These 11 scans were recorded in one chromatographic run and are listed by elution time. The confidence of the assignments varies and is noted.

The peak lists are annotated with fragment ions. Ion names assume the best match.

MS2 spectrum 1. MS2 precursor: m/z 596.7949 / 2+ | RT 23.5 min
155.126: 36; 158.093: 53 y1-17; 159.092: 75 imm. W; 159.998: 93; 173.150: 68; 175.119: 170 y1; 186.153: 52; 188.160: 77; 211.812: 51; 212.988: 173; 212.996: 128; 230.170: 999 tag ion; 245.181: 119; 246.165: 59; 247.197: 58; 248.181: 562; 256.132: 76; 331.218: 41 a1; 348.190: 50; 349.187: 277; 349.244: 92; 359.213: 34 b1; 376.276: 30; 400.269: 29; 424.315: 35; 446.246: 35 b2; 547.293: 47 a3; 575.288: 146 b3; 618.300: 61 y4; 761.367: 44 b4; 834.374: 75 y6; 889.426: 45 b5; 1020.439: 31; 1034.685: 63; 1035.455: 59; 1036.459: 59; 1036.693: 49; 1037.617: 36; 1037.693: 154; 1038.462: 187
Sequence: [TMT6plex]-ESEWQER [0.99]

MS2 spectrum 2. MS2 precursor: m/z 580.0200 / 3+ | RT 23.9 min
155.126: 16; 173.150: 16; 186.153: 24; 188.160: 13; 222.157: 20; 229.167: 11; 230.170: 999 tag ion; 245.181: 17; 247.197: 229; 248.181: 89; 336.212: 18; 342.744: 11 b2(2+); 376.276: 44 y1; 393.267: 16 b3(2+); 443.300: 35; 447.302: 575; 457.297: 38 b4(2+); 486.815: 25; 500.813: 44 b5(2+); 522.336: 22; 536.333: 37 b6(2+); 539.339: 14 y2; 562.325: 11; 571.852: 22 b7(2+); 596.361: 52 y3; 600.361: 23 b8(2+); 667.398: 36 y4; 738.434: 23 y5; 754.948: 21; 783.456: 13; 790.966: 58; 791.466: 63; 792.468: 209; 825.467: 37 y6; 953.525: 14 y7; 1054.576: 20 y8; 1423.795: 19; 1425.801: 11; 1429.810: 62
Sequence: [TMT6plex]-PK[TMT6plex]TQSAAGYK[TMT6plex] [0.90]

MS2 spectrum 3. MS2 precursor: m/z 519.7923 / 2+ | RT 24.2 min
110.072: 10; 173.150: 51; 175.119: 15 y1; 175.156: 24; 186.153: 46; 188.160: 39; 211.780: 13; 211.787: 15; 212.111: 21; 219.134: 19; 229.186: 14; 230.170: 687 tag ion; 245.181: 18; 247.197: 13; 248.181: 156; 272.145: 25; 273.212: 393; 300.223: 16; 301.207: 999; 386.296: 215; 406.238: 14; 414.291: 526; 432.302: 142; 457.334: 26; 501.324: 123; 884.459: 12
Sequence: [TMT6plex]-IFSTGER [0.60]

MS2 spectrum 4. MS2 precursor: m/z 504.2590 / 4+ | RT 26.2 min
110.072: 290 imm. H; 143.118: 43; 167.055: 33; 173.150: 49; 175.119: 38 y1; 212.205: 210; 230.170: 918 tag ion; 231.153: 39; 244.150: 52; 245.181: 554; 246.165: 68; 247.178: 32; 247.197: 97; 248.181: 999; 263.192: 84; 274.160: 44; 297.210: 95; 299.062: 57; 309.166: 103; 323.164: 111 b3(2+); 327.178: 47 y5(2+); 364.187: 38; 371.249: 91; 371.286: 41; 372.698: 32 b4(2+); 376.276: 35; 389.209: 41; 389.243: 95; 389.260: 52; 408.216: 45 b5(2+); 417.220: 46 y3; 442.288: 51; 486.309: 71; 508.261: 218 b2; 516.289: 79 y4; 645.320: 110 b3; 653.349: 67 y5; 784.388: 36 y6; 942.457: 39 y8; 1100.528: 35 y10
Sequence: [TMT6plex]-YDHVAVGTGTMHVNQR [0.99]

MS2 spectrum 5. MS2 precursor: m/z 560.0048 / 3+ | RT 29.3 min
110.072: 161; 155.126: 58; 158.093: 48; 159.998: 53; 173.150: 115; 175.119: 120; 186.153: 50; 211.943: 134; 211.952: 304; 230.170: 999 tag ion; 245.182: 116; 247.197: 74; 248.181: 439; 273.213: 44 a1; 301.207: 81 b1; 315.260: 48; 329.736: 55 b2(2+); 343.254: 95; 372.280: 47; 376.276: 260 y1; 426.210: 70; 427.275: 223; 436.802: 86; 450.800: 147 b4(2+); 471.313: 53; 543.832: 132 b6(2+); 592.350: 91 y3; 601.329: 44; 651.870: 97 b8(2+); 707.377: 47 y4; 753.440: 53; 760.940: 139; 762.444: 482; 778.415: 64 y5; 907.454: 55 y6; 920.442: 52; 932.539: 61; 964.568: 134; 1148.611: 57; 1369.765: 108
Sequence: [TMT6plex]-AK[TMT6plex]LEADTDK[TMT6plex] [0.99]

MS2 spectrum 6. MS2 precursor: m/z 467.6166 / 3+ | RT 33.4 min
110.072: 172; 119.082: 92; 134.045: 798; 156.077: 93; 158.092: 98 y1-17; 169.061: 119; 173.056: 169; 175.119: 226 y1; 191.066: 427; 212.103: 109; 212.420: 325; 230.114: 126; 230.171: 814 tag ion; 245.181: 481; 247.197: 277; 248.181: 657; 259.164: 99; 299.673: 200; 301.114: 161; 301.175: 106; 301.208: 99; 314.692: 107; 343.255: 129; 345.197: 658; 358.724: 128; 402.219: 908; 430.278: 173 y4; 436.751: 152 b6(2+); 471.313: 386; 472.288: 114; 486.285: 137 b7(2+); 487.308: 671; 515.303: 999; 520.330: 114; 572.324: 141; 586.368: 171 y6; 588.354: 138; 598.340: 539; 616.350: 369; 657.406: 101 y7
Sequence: [TMT6plex]-RTWAAGVVVGR [0.90]

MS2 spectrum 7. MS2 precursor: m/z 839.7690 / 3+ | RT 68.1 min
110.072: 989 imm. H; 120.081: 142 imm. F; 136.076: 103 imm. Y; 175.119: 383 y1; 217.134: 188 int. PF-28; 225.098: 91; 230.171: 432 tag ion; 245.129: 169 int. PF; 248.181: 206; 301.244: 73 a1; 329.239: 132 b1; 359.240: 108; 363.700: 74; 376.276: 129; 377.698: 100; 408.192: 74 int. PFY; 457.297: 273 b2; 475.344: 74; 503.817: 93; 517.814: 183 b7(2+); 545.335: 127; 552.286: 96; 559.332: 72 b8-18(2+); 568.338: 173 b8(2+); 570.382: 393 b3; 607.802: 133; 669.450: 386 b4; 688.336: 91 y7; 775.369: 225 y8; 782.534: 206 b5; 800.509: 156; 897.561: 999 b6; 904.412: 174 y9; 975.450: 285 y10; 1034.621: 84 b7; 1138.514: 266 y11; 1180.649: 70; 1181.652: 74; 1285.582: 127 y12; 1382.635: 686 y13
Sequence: [TMT6plex]-VQIVLDHTPFYAESGGQVGDR [0.99]

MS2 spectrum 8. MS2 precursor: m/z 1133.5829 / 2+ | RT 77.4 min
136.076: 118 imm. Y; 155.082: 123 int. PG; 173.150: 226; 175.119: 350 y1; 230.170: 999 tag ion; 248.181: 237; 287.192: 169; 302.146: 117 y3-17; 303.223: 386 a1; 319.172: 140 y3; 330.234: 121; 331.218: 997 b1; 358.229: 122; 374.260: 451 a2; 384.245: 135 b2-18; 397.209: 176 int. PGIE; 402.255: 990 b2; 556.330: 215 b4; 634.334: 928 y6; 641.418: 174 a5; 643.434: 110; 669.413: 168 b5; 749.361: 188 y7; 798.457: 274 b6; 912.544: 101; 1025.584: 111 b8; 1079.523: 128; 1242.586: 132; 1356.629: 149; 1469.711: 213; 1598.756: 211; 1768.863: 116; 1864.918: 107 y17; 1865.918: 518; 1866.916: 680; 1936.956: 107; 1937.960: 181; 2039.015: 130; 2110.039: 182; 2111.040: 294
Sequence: [TMT6plex]-TAPGIELNYTVEDMAIGSR [0.99]

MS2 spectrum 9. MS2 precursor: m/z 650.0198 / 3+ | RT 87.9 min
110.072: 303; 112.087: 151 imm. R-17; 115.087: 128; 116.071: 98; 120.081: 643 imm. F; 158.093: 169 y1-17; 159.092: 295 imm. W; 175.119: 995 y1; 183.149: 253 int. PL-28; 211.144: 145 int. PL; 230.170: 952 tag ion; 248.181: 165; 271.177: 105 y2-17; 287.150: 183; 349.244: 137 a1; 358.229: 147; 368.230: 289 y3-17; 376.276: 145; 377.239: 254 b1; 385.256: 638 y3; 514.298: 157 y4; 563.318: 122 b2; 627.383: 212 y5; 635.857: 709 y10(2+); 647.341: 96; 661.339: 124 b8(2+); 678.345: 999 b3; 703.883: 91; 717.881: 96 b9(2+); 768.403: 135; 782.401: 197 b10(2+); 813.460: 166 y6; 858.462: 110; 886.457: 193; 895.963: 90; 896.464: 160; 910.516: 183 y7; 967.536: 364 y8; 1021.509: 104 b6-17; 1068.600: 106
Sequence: [TMT6plex]-FWDFRGPWLEPLR [0.99]

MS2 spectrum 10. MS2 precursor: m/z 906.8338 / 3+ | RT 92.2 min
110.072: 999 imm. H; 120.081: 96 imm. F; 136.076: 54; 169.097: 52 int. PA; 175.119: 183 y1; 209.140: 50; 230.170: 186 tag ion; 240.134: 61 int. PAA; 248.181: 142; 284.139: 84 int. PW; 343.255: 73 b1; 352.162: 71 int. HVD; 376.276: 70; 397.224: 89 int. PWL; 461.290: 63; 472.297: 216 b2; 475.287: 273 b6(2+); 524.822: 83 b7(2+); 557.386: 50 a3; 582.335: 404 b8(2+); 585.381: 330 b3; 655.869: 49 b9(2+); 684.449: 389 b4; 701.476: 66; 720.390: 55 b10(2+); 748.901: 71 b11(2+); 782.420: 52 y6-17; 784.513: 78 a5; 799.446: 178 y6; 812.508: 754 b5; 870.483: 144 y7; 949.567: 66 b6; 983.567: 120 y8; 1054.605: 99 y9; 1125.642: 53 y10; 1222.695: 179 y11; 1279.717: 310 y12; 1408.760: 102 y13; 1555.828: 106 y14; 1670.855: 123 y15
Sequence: [TMT6plex]-IEIVQHVDFEGPAAIAPWLVER [0.99]

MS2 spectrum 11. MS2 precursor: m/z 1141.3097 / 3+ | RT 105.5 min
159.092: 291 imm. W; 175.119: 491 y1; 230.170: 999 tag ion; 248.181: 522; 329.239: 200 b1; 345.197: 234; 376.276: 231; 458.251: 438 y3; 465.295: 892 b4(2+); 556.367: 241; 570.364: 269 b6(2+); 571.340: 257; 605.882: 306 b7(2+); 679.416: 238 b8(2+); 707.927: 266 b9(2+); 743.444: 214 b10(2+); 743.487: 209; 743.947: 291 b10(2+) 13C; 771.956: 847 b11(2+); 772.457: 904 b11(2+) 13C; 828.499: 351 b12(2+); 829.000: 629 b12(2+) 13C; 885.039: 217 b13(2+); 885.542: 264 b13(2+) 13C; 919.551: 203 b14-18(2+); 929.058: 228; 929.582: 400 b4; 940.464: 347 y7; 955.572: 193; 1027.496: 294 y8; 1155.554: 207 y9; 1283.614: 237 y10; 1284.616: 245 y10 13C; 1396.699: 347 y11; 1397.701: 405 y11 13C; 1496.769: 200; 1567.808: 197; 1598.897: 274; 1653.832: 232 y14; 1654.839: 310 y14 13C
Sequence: [TMT6plex]-VQK[TMT6plex]DPIAFGAGLLSAVLQQSPQQEPWR [0.99]

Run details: Source species: Synechococcus elongatus PCC 7942 = FACHB-805. Sample details: strain: PCC 7942; method: TMT labelling, nanoLC-MS/MS Q Exactive HF-X, HCD DDA; mixed conditions: uninduced, 2 h induced, 4 h induced degron system (3 replicates each). Proteins were proteolysed with trypsin.